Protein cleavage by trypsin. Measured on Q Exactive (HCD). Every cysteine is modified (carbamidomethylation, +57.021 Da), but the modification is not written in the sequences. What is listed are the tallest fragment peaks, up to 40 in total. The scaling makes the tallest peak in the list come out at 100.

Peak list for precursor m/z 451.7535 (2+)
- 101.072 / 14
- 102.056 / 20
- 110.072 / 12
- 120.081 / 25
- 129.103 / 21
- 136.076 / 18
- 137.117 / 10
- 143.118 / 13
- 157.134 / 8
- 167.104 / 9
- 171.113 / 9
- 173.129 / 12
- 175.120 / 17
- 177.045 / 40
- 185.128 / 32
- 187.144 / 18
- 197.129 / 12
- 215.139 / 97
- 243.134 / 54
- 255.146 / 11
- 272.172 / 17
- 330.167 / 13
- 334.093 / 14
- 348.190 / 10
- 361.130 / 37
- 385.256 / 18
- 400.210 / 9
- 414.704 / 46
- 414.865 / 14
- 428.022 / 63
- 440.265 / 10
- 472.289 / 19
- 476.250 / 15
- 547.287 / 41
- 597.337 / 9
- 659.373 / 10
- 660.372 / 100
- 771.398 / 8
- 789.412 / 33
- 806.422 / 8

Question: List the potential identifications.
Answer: LELAQYR[Label:13C(6)15N(4)], probability 99%

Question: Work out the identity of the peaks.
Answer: 101.072 [Imm-Q], 102.056 [Imm-E], 136.076 [Imm-Y], 185.128 [y1], 215.139 [a2], 243.134 [b2], 348.190 [y2], 476.250 [y3], 547.287 [y4], 660.372 [y5], 771.398 [y6-H2O], 789.412 [y6]

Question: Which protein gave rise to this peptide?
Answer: ATP synthase F(1) complex subunit alpha, mitochondrial (ATP5F1A, P25705, Homo sapiens), residues 435 to 441.

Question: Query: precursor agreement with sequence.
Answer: We calculate m/z 451.7521, so the error is +3.1 ppm.